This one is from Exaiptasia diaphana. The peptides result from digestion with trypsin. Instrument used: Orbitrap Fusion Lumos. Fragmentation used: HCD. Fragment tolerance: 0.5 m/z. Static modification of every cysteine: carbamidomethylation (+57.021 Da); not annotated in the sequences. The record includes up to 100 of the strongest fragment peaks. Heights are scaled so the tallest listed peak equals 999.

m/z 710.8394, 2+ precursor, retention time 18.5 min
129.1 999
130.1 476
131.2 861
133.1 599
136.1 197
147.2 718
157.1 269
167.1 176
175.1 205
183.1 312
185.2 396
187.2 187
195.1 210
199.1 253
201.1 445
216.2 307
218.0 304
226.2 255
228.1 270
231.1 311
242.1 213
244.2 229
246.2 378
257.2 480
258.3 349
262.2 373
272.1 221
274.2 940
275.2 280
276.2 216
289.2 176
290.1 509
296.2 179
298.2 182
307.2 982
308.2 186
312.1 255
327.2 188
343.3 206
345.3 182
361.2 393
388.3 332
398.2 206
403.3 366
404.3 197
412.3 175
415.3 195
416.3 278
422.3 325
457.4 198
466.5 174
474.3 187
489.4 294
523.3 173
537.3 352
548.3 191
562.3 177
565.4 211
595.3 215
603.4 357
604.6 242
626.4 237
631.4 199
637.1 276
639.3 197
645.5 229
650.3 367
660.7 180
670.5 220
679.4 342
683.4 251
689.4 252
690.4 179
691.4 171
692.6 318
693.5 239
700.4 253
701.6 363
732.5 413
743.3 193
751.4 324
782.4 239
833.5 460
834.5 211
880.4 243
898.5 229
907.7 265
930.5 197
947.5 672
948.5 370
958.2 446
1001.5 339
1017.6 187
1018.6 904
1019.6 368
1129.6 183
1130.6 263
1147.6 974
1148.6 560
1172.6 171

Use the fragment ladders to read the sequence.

Charge 2+ and m/z 710.8394 put the neutral mass of the precursor at 1419.664 Da.

y ladder from the C-terminus, baseline water + proton = 19.018:
y1 147.2: +128.2 = K/Q
y2 275.2: +128.0 = K/Q
y3 388.3: +113.1 = L/I
y4 489.4: +101.1 = T
y5 603.4: +114.0 = N
y6 732.5: +129.1 = E
y7 833.5: +101.0 = T
y8 947.5: +114.0 = N
y9 1018.6: +71.1 = A
y10 1147.6: +129.0 = E
How far from the last y ion to MH+? 273.1 = possibly C(+57.02) + L/I, or S + W (order not shown)

b ladder as read from the N-terminus, with a proton (1.007) as the base:
b2 274.2: +273.2 = possibly C(+57.02) + L/I, or S + W (order not shown)
b3 403.3: +129.1 = E
b4 474.3: +71.0 = A
b6 689.4: +215.1 = possibly K/Q + S, or N + T (order not shown)

Putting the steps together: <gap 273.2>EANTENTL(K/Q)(K/Q). This is not a full sequence. L stands for leucine or isoleucine, which have the same mass.

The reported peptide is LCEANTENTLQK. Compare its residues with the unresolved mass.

- LC(+57.02): calculated 273.115, observed 273.2
Total: 1419.666 Da calculated, 1419.664 Da from the precursor.

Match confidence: 0.99
Ion assignments:
ion	m/z
y1	147.2
a2	246.2
y2-H2O	257.2
b2	274.2
y2	275.2
y3	388.3
b3	403.3
b4	474.3
y4	489.4
y5	603.4
b6	689.4
y6	732.5
y7	833.5
y7 isotope	834.5
y8-NH3	930.5
y8	947.5
y8 isotope	948.5
y9	1018.6
y9 isotope	1019.6
b10-NH3 or y10-H2O	1129.6
y10-NH3	1130.6
y10	1147.6
y10 isotope	1148.6